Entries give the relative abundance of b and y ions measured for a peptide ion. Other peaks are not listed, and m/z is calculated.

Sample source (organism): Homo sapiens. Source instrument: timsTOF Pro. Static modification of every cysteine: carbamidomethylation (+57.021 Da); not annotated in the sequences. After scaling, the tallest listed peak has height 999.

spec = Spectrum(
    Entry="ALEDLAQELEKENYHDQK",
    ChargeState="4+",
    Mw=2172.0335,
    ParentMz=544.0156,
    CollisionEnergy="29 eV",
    ions=[(314.171, 575, "b(3)"), (390.198, 999, "y(3)"), (527.257, 359, "y(4)"), (652.318, 829, "y(10)++"), (690.321, 385, "y(5)"), (716.839, 679, "y(11)++"), (780.868, 960, "y(12)++"), (804.363, 392, "y(6)"), (816.387, 503, "y(13)++"), (930.442, 438, "y(15)++"), (933.406, 529, "y(7)"), (1061.501, 359, "y(8)"), (1190.544, 568, "y(9)"), (1432.670, 536, "y(11)")]
)

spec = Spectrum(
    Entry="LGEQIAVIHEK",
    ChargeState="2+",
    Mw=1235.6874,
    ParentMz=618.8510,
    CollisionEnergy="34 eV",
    ions=[(413.214, 391, "y(3)"), (428.214, 627, "b(4)"), (526.298, 999, "y(4)"), (541.298, 462, "b(5)"), (612.335, 296, "b(6)"), (625.367, 492, "y(5)"), (696.404, 803, "y(6)"), (809.488, 377, "y(7)"), (824.488, 166, "b(8)"), (937.547, 221, "y(8)"), (1123.611, 251, "y(10)")]
)

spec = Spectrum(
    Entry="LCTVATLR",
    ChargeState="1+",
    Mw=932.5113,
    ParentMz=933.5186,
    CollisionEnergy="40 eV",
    ions=[(274.122, 588, "b(2)"), (288.203, 950, "y(2)"), (375.170, 960, "b(3)"), (389.251, 705, "y(3)"), (460.288, 627, "y(4)"), (559.356, 999, "y(5)"), (660.404, 881, "y(6)")]
)

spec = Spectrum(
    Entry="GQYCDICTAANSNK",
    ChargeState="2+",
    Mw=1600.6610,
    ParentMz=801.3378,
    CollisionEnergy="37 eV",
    ions=[(348.188, 971, "y(3)"), (349.151, 444, "b(3)"), (462.231, 433, "y(4)"), (509.181, 344, "b(4)"), (533.268, 560, "y(5)"), (604.305, 999, "y(6)"), (624.208, 677, "b(5)"), (705.353, 522, "y(7)"), (737.292, 200, "b(6)"), (865.383, 760, "y(8)"), (978.467, 549, "y(9)"), (998.371, 322, "b(8)"), (1069.408, 361, "b(9)"), (1093.494, 444, "y(10)"), (1253.525, 616, "y(11)"), (1416.588, 389, "y(12)"), (1455.563, 544, "b(13)")]
)

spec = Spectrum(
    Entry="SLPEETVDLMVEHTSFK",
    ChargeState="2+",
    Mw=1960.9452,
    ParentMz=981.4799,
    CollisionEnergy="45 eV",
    ions=[(381.213, 864, "y(3)"), (482.261, 666, "y(4)"), (556.261, 323, "b(5)"), (619.320, 468, "y(5)"), (657.309, 759, "b(6)"), (748.362, 749, "y(6)"), (756.377, 926, "b(7)"), (847.431, 853, "y(7)"), (871.404, 895, "b(8)"), (978.471, 603, "y(8)"), (984.488, 801, "b(9)"), (1091.555, 437, "y(9)"), (1206.582, 250, "y(10)"), (1214.597, 999, "b(11)"), (1305.651, 250, "y(11)"), (1664.784, 645, "y(14)")]
)